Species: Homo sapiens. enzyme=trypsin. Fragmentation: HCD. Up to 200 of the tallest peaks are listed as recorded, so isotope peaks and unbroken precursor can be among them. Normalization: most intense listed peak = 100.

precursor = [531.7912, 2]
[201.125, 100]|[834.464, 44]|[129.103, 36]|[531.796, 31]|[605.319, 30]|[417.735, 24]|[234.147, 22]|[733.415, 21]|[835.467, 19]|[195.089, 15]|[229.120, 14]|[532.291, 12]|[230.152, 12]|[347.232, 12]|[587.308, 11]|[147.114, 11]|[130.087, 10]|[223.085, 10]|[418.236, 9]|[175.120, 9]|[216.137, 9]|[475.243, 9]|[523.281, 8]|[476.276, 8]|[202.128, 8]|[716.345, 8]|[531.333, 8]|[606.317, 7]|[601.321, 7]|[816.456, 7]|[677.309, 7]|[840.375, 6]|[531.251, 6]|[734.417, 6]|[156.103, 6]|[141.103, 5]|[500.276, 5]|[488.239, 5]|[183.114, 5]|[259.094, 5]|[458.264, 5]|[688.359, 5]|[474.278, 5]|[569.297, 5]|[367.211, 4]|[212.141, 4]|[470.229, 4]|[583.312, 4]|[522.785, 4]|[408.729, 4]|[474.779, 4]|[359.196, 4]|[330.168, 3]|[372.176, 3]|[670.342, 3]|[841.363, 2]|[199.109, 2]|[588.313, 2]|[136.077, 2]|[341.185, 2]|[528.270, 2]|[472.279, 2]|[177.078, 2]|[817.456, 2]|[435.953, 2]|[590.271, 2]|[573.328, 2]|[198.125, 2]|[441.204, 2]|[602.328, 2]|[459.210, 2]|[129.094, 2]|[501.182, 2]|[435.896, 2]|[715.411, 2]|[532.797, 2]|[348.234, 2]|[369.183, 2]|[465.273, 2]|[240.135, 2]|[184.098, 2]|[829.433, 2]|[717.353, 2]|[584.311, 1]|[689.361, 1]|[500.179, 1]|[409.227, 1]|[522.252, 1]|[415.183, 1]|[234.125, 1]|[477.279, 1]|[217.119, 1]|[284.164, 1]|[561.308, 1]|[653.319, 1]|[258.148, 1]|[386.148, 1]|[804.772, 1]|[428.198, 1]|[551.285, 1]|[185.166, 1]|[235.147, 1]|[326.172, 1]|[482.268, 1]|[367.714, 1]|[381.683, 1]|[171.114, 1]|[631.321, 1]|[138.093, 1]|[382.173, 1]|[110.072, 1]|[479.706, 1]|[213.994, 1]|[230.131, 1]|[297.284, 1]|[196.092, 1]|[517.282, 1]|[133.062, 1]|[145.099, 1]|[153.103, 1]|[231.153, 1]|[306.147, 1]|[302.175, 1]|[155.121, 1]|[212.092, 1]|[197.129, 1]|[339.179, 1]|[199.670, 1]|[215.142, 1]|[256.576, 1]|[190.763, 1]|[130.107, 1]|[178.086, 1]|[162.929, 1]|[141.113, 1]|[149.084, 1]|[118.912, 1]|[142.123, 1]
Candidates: {"DITKEEISK": 0.99}
Chemical formula: C45H79N11O18
Theoretical neutral mass: 1061.5605 Da
Precursor mass error: +7.0 ppm
Protein: ELMO domain-containing protein 1 (ELMOD1, Q8N336)
Protein positions: 209-217
Species: Homo sapiens
Precursor neutral mass: 1061.568 Da
Order not shown by the fragments: none
Interpreted peaks:
- 147.114: y1
- 234.147: y2
- 347.232: y3
- 476.276: y4
- 605.319: y5
- 733.415: y6
- 367.211: y6²⁺
- 834.464: y7
- 417.735: y7²⁺
- 474.278: y8²⁺
- 229.120: b2
- 330.168: b3
- 458.264: b4
- 587.308: b5
- 716.345: b6
- 829.433: b7
- 129.103: y1-H2O
- 130.087: y1-NH3
- 216.137: y2-H2O
- 217.119: y2-NH3
- 230.131: y4-NH3²⁺
- 715.411: y6-H2O
- 816.456: y7-H2O
- 408.729: y7-H2O²⁺
- 465.273: y8-H2O²⁺
- 569.297: b5-H2O
- 201.125: a2
- 302.175: a3
- 688.359: a6
- 522.785: precursor-H2O²⁺
- 523.281: precursor-NH3²⁺
- 531.796: precursor²⁺
- 197.129: IT-H2O internal
- 212.141: TK-H2O internal
- 215.142: IT internal
- 230.152: TK internal
- 240.135: KE-H2O internal
- 258.148: KE internal
- 259.094: EE internal
- 341.185: TKE-H2O internal
- 359.196: TKE internal
- 459.210: EEIS internal
- 472.279: ITKE internal
- 488.239: TKEE internal
- 500.276: KEEI internal
- 130.107: y1-H2O isotope
- 202.128: a2 isotope
- 231.153: TK internal isotope
- 348.234: y3 isotope
- 367.714: y6²⁺ isotope
- 409.227: y7-H2O²⁺ isotope
- 418.236: y7²⁺ isotope
- 474.779: y8²⁺ isotope
- 477.279: y4 isotope
- 588.313: b5 isotope
- 606.317: y5 isotope
- 689.361: a6 isotope
- 717.353: b6 isotope
- 734.417: y6 isotope
- 817.456: y7-H2O isotope
- 835.467: y7 isotope